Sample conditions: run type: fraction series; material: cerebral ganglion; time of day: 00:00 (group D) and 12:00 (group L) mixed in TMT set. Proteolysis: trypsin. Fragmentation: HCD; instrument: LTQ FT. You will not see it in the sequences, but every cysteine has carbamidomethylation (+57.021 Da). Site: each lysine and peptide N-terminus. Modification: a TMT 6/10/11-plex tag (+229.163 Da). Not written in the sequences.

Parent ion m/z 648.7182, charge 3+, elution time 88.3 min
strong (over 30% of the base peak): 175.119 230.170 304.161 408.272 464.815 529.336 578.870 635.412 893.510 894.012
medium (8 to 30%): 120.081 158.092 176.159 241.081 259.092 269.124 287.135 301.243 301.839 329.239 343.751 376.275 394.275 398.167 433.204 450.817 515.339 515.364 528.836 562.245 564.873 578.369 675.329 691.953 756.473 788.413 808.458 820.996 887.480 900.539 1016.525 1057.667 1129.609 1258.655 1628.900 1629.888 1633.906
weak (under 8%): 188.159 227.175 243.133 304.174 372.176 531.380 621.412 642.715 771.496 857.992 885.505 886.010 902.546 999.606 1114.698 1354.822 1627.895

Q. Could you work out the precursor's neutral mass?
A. Subtract 1.00728 from the m/z and multiply the result by 3: 1943.133 Da.

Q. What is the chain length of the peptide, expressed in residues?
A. 12 residues in total.

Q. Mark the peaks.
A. 158.092 y1-NH3+, 175.119 y1+, 227.175 internal-LL, 230.170 cleaved tag, 241.081 internal-EE-H2O, 243.133 internal-EL, 259.092 internal-EE, 287.135 y2-NH3+, 301.243 a1+, 304.161 y2+, 329.239 b1+, 343.751 b2++, 372.176 internal-ELE, 408.272 b3++, 433.204 y3+, 464.815 b4++, 529.336 b5++, 562.245 y4+, 578.870 b6++, 635.412 b7++, 642.715 precursor-H2O+++, 675.329 y5+, 691.953 b8++, 756.473 b9++, 788.413 y6+, 808.458 y11++, 820.996 b10++, 887.480 y7+, 1016.525 y8+, 1057.667 b5+, 1129.609 y9+, 1258.655 y10+

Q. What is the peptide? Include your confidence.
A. VKELEVLLEEER 99%

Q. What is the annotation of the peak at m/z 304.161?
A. At m/z 304.161: y2+, corresponding to the last 2 residues (ER), charge 1+.

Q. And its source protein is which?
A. Paramyosin (A0A286QYA2), residues 573 to 584.

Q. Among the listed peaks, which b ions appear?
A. b1, b2, b3, b4, b5, b6, b7, b8, b9 and b10.

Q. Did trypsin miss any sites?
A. The enzyme failed to cut after K2, giving a count of 1.